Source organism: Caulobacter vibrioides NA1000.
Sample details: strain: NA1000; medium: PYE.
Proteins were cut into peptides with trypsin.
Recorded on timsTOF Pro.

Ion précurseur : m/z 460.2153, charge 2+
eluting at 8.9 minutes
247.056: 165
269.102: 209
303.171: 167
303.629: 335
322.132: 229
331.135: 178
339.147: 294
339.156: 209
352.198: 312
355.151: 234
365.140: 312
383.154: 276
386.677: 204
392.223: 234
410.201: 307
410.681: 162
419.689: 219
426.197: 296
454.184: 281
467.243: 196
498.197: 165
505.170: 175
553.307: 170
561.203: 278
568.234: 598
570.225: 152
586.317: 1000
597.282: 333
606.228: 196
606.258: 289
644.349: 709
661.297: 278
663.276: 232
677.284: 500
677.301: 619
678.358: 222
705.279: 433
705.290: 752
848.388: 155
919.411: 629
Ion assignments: 352.198 y3 | 597.282 y5 | 848.388 y8 | 454.184 b5 | 568.234 b6 | 705.290 b7
Candidates:
1) AGGHMNHPV 98%
Modifications: none | Molecular formula: C38H58N14O11S | Calculated mass: 918.4130 Da | Mass error: +3.3 ppm | From protein: Alpha/beta hydrolase family protein (CCNA_01943, A0A0H3C8L2) | Cleavage: one end was not made by the enzyme | Order not shown by the fragments: G2-H4, P8-V9